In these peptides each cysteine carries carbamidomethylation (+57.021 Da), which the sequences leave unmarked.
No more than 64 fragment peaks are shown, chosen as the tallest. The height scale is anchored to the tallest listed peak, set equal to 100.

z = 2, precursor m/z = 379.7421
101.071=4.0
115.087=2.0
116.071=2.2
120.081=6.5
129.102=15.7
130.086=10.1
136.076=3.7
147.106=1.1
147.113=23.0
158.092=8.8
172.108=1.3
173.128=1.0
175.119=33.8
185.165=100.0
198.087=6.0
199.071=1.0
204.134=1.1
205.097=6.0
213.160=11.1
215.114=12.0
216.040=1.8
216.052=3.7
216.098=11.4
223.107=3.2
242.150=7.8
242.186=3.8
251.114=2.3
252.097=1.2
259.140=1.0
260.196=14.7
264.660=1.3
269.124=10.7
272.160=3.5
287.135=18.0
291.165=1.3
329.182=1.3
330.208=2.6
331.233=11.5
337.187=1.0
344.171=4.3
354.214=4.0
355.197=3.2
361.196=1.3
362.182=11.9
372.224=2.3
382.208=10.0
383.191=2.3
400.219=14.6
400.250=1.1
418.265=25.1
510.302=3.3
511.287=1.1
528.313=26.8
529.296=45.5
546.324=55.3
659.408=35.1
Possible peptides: {"VIQSALK": "very high"}
Monoisotopic mass: 757.4698 Da
Precursor error: -0.2 ppm
Share of listed intensity explained: 77%
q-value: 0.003
From protein: Small ribosomal subunit protein uS3 (rpsC, B9L6M7)
Measured neutral mass: 757.470 Da
Stretches of unproven order: none
Fragment matches:
101.071=4.0 imm(Q)
115.087=2.0 unknown
116.071=2.2 unknown
120.081=6.5 unknown
129.102=15.7 y1-H2O
130.086=10.1 y1-NH3
136.076=3.7 unknown
147.106=1.1 unknown
147.113=23.0 y1
158.092=8.8 unknown
172.108=1.3 unknown
173.128=1.0 unknown
175.119=33.8 unknown
185.165=100.0 a2
198.087=6.0 QS-H2O internal
199.071=1.0 unknown
204.134=1.1 unknown
205.097=6.0 unknown
213.160=11.1 b2
215.114=12.0 unknown
216.040=1.8 unknown
216.052=3.7 unknown
216.098=11.4 QS internal
223.107=3.2 unknown
242.150=7.8 IQ internal
242.186=3.8 y2-H2O
251.114=2.3 unknown
252.097=1.2 unknown
259.140=1.0 unknown
260.196=14.7 y2
264.660=1.3 y5-H2O²⁺
269.124=10.7 QSA-H2O internal
272.160=3.5 SAL internal
287.135=18.0 QSA internal
291.165=1.3 unknown
329.182=1.3 IQS internal
330.208=2.6 y6²⁺
331.233=11.5 y3
337.187=1.0 unknown
344.171=4.3 unknown
354.214=4.0 unknown
355.197=3.2 unknown
361.196=1.3 unknown
362.182=11.9 unknown
372.224=2.3 unknown
382.208=10.0 unknown
383.191=2.3 unknown
400.219=14.6 IQSA internal
400.250=1.1 unknown
418.265=25.1 y4
510.302=3.3 unknown
511.287=1.1 unknown
528.313=26.8 y5-H2O
529.296=45.5 y5-NH3
546.324=55.3 y5
659.408=35.1 y6

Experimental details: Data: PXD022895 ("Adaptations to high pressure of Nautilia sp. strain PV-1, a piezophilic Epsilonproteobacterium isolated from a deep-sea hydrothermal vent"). The sample is from Nautilia sp. PV-1. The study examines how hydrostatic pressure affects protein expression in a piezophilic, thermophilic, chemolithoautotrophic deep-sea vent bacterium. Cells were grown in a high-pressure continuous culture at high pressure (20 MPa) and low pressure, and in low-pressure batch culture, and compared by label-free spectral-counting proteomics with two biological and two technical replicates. Recorded for this sample: strain: PV-1; material: cells; genome: NZ_CP026530. Proteins were proteolysed with trypsin. The mass spectrometer used for acquisition was Q Exactive HF.